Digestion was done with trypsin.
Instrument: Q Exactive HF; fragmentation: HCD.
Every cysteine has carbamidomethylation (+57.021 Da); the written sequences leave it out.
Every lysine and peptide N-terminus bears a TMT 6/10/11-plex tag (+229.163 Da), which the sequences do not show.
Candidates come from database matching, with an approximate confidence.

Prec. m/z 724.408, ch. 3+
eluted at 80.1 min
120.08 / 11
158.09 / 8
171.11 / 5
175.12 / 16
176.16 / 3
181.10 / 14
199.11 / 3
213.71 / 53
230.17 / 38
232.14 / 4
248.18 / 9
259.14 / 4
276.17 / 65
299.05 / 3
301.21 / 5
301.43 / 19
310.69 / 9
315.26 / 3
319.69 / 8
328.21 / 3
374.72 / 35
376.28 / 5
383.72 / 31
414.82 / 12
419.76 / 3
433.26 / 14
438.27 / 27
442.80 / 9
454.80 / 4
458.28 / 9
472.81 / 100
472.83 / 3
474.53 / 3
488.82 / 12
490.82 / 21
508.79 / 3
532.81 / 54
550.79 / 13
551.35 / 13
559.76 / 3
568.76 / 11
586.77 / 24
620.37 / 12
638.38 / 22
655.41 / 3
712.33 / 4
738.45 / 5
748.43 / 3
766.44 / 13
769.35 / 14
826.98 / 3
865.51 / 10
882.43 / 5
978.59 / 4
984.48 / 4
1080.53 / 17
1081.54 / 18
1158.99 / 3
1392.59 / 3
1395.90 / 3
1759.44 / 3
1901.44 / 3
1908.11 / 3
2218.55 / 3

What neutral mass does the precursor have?
By the relation M = (m/z − 1.00728) × 3, M is 2170.202 Da.

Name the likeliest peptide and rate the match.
{"AHLSQVLLPTLGFSSDTR": "99%"}

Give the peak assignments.
276.17: y2
230.17: cleaved tag
374.72: b5-H2O^2
383.72: b5^2
438.27: b2
638.38: b4
1081.54: y10 isotope
1080.53: y10
175.12: y1
181.10: int PT-H2O
433.26: b6^2
769.35: y7
551.35: b3
766.44: b5
620.37: b4-H2O
120.08: immonium F
865.51: b6
310.69: b4-H2O^2
158.09: y1-NH3
319.69: b4^2
738.45: a5
882.43: y8
171.11: int LG
301.21: b1
978.59: b7
259.14: y2-NH3
712.33: y6
199.11: int PT
748.43: b5-H2O

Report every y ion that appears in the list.
y1, y2, y6, y7, y8 and y10.

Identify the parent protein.
F-box only protein 7 (Fbxo7, Q3U7U3), residues 28 to 45.